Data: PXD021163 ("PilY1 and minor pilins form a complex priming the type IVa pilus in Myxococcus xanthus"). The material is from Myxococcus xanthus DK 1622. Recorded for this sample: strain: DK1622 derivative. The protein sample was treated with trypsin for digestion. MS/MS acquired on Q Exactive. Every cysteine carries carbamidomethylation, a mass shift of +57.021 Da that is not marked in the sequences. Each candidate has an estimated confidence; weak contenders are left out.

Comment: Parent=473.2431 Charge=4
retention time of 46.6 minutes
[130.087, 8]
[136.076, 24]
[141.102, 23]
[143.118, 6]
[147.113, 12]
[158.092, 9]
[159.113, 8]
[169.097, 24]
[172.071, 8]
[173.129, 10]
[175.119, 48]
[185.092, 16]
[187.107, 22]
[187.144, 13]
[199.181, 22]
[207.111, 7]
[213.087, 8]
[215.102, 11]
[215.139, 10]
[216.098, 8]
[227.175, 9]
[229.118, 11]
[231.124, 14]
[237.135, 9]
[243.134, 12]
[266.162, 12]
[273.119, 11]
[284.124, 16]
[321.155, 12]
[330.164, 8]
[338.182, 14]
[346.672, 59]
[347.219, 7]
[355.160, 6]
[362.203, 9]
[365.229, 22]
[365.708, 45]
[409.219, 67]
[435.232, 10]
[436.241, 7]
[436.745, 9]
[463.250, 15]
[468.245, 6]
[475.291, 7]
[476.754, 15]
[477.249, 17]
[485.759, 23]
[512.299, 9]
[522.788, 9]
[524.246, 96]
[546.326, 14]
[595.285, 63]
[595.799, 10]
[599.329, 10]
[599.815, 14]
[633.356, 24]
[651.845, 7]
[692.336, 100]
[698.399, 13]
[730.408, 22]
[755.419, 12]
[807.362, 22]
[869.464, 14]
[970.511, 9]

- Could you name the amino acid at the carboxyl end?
  Arginine, symbol R.

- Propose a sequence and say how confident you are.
  KHVFSVGNTLDPADAYR, secure

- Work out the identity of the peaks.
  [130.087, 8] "none"
[136.076, 24] "immonium Y"
[141.102, 23] "PA-CO internal"
[143.118, 6] "none"
[147.113, 12] "none"
[158.092, 9] "y1-NH3"
[159.113, 8] "SV-CO internal"
[169.097, 24] "PA internal"
[172.071, 8] "GN internal"
[173.129, 10] "none"
[175.119, 48] "y1"
[185.092, 16] "DP-CO internal"
[187.107, 22] "SV internal"
[187.144, 13] "TL-CO internal"
[199.181, 22] "none"
[207.111, 7] "none"
[213.087, 8] "DP internal"
[215.102, 11] "none"
[215.139, 10] "TL internal"
[216.098, 8] "NT internal"
[227.175, 9] "none"
[229.118, 11] "LD internal"
[231.124, 14] "none"
[237.135, 9] "HV internal"
[243.134, 12] "none"
[266.162, 12] "b2"
[273.119, 11] "GNT internal"
[284.124, 16] "DPA internal"
[321.155, 12] "y2-NH3"
[330.164, 8] "TLD internal"
[338.182, 14] "y2"
[346.672, 59] "y6^2"
[347.219, 7] "b3-H2O"
[355.160, 6] "PADA internal"
[362.203, 9] "none"
[365.229, 22] "b3"
[365.708, 45] "none"
[409.219, 67] "y3"
[435.232, 10] "b8^2"
[436.241, 7] "none"
[436.745, 9] "none"
[463.250, 15] "none"
[468.245, 6] "none"
[475.291, 7] "none"
[476.754, 15] "b9-H2O^2"
[477.249, 17] "b9-NH3^2"
[485.759, 23] "b9^2"
[512.299, 9] "b4"
[522.788, 9] "none"
[524.246, 96] "y4"
[546.326, 14] "none"
[595.285, 63] "y5"
[595.799, 10] "none"
[599.329, 10] "b5"
[599.815, 14] "b11^2"
[633.356, 24] "none"
[651.845, 7] "none"
[692.336, 100] "y6"
[698.399, 13] "b6"
[730.408, 22] "none"
[755.419, 12] "b7"
[807.362, 22] "y7"
[869.464, 14] "b8"
[970.511, 9] "b9"

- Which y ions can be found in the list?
  y1, y2, y3, y4, y5, y6 and y7.

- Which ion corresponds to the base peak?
  Peak at m/z 692.336, assigned y6: the last 6 residues (PADAYR), charge 1+.

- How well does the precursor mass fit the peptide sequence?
  The theoretical m/z is 473.2431, which gives an error of +0.1 ppm.

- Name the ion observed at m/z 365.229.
  That's b3 at m/z 365.229, in other words the first 3 residues (KHV), charge 1+.